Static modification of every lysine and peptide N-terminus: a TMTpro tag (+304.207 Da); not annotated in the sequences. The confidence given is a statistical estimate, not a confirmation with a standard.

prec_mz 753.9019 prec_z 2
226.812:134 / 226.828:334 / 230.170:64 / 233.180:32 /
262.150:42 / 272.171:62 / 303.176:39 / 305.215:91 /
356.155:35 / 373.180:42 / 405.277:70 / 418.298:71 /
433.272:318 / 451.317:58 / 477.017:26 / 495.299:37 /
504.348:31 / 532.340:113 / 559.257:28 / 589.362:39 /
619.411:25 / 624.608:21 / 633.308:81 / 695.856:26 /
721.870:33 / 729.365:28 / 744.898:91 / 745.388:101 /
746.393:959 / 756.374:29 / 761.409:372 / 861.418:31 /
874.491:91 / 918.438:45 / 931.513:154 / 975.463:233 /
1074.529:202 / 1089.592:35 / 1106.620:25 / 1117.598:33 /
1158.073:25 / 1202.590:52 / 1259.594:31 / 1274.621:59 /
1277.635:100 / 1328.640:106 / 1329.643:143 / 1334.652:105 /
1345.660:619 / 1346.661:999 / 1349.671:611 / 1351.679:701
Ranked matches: {"QVGGDIGWQSR": 0.99}
Modifications: only the fixed ones | Chemical formula: C59[13C]7H104N18[15N]2O20 | Theoretical neutral mass: 1505.7911 Da | Explained intensity: 41% | Bond coverage: 9 of 10 | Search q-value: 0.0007 | Source protein: peptidylprolyl isomerase (ppiD, Q6MRQ5) | Position in protein: 177-187 | Species: Bdellovibrio bacteriovorus
Ions assigned:
ion	m/z
y2	262.150
whole tag	305.215
y3-NH3	373.180
a1	405.277
b1	433.272
a2	504.348
b2	532.340
y4-NH3	559.257
b3	589.362
y5	633.308
y6-NH3	729.365
p-H2O^2+	744.898
p-NH3^2+	745.388
y6	746.393
b5	761.409
y7	861.418
b6	874.491
y8	918.438
b7	931.513
y9	975.463
y10	1074.529
a8	1089.592
b8	1117.598

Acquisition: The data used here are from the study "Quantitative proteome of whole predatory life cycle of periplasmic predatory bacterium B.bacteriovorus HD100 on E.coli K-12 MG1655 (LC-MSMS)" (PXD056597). The sample comes from Bdellovibrio bacteriovorus HD100. Sample details: strain: HD100 and K-12 MG1655; material: cell pellet; genotype: wild type; medium: Ca/HEPES buffer. Digestion enzyme: trypsin. These spectra were measured on Orbitrap Fusion Lumos.